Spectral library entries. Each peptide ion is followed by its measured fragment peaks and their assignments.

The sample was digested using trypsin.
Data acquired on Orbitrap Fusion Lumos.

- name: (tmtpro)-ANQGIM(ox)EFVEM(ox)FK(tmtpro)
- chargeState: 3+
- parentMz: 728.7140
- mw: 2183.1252
(120.081, 14) <imm. F>;
(219.149, 7);
(226.811, 26);
(226.827, 83);
(231.112, 7);
(243.406, 7);
(259.075, 18) <int. M(ox)E-H2O>;
(261.125, 6) <int. IM(ox)>;
(277.086, 53) <int. M(ox)E>;
(277.118, 10) <int. EF>;
(301.166, 7);
(305.214, 20) <tag ion>;
(309.680, 10);
(338.191, 41);
(373.214, 10) <y3^2>;
(376.252, 8) <b1>;
(380.734, 11);
(388.288, 10);
(394.733, 31);
(416.132, 6);
(418.299, 8);
(420.423, 6);
(424.153, 15) <int. M(ox)EF>;
(451.319, 83) <y1>;
(459.736, 7);
(468.249, 28);
(485.752, 8);
(490.295, 17) <b2>;
(500.773, 12);
(532.771, 22);
(534.137, 6);
(543.304, 7);
(560.808, 6) <y6^2>;
(598.389, 60) <y2>;
(618.351, 21) <b3>;
(674.421, 7);
(675.370, 87) <b4>;
(681.424, 27) <y3-CH4SO>;
(745.415, 17) <y3>;
(760.462, 19) <a5>;
(771.429, 11) <b5-NH3>;
(774.470, 9);
(788.457, 100) <b5>;
(792.459, 11);
(799.401, 11);
(810.466, 30) <y4-CH4SO>;
(856.452, 5) <y4-H2O>;
(874.468, 19) <y4>;
(909.537, 9) <y5-CH4SO>;
(930.541, 9);
(931.548, 9);
(935.494, 13) <b6>;
(968.508, 6);
(969.499, 13);
(973.539, 7) <y5>;
(1000.537, 9) <b7-CH4SO>;
(1064.535, 22) <b7>;
(1142.914, 6);
(1147.610, 7) <b8-CH4SO>;
(1211.609, 9) <b8>;
(1613.258, 6);
(2175.980, 6)
Chance of being right: 99%

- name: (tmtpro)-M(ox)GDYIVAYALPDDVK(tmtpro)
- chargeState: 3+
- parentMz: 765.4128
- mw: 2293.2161
(136.075, 28) <imm. Y>;
(207.113, 7) <int. AY-CO>;
(213.087, 5) <int. PD>;
(226.819, 67);
(226.834, 6);
(229.603, 3);
(230.170, 6);
(235.108, 9) <int. AY>;
(305.215, 7) <tag ion>;
(306.145, 9) <int. AYA>;
(321.136, 4);
(328.113, 15) <int. PDD>;
(388.285, 4);
(394.183, 9);
(427.181, 6) <int. PDDV>;
(436.728, 18);
(439.251, 22) <y5^2>;
(450.726, 49);
(451.320, 54) <y1>;
(453.240, 5);
(500.259, 73);
(522.768, 9);
(535.779, 16);
(550.388, 20) <y2>;
(560.298, 8) <b3-CH4SO>;
(571.318, 8);
(624.297, 12) <b3>;
(665.414, 20) <y3>;
(675.404, 5);
(718.387, 8);
(745.335, 5);
(780.443, 16) <y4>;
(781.435, 5);
(787.359, 63) <b4>;
(787.442, 6);
(790.427, 5);
(831.476, 5);
(836.447, 11) <b5-CH4SO>;
(859.481, 4) <y5-H2O>;
(872.456, 5);
(877.493, 100) <y5>;
(900.444, 78) <b5>;
(935.516, 5) <b6-CH4SO>;
(973.655, 4);
(991.582, 5);
(999.513, 14) <b6>;
(1006.560, 8);
(1070.550, 43) <b7>;
(1156.019, 5);
(1234.614, 5);
(1305.652, 5);
(1380.293, 4);
(1593.116, 4);
(1875.360, 4);
(2330.024, 6)
Chance of being right: 99%

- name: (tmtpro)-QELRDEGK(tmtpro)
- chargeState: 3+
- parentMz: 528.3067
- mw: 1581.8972
(226.822, 12);
(226.834, 1);
(230.170, 2);
(232.177, 3);
(233.180, 5);
(305.213, 6) <tag ion>;
(388.289, 2);
(405.278, 2) <a1>;
(416.254, 1) <b4^2>;
(425.261, 3);
(433.273, 10) <b1>;
(446.248, 1) <y5-NH3^2>;
(451.321, 3) <y1>;
(473.767, 4) <b5^2>;
(508.341, 10) <y2>;
(511.301, 16) <y6^2>;
(562.315, 22) <b2>;
(575.804, 9);
(622.339, 3);
(637.388, 4) <y3>;
(667.359, 2);
(671.362, 2);
(675.400, 4) <b3>;
(675.870, 4);
(697.379, 2);
(703.376, 14);
(711.389, 27);
(711.888, 89);
(712.388, 100);
(714.394, 29);
(752.411, 7) <y4>;
(814.472, 2) <b4-NH3>;
(860.462, 3);
(861.464, 5);
(862.458, 6);
(891.472, 2);
(894.454, 7);
(895.450, 7);
(896.435, 4);
(899.469, 4);
(915.436, 2);
(929.496, 2) <b5-NH3>;
(947.534, 1);
(989.469, 2);
(990.472, 4);
(1019.461, 2);
(1113.566, 1);
(1151.115, 1);
(1155.911, 1);
(1172.568, 1);
(1174.583, 1);
(1189.606, 2);
(1190.594, 4);
(1260.631, 17);
(1261.634, 19);
(1262.633, 33);
(1263.633, 35);
(1270.651, 16);
(1291.631, 10)
Chance of being right: 99%